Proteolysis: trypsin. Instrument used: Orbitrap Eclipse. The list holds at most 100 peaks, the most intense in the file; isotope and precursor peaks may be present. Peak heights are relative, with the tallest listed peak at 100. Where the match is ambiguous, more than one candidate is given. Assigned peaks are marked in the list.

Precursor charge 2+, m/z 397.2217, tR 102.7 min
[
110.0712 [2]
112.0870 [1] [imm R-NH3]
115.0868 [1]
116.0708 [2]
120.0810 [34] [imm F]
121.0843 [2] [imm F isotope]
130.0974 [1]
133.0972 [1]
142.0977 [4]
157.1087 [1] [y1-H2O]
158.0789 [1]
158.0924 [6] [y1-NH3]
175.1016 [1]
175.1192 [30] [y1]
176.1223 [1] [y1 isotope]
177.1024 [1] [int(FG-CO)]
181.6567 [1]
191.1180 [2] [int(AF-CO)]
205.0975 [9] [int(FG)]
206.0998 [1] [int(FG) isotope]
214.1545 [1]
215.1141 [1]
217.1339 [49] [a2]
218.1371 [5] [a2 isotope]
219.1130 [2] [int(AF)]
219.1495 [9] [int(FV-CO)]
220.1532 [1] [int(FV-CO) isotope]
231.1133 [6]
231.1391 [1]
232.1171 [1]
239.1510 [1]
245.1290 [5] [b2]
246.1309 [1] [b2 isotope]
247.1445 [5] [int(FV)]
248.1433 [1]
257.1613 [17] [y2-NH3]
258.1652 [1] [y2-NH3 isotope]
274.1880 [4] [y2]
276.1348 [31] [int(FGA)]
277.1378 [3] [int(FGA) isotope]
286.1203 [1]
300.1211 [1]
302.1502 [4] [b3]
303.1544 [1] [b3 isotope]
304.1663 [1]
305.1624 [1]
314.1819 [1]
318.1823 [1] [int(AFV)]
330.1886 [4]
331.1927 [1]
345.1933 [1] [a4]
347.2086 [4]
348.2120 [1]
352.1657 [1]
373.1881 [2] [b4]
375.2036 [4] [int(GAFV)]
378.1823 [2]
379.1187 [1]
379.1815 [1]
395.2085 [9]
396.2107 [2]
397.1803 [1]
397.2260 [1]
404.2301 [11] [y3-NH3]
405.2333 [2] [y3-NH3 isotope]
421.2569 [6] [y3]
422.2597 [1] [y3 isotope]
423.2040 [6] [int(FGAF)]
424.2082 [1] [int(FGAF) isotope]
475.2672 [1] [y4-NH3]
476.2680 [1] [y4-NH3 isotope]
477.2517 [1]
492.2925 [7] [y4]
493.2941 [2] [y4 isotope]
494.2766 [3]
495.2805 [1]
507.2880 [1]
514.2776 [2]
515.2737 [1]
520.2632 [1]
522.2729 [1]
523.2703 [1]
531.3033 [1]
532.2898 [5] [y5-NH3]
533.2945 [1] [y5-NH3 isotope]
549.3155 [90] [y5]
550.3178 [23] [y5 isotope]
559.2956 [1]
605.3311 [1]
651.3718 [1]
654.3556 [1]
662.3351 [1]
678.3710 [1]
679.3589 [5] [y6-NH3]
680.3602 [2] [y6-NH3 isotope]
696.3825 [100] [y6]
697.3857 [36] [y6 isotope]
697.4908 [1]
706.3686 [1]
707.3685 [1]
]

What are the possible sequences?
#1 PFGAFVR | 99%

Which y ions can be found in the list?
y1, y2, y3, y4, y5 and y6.

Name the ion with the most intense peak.
For m/z 696.3825, the assignment is y6: the last 6 residues (FGAFVR), charge 1+.

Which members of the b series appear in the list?
b2, b3 and b4.

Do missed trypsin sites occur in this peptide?
None.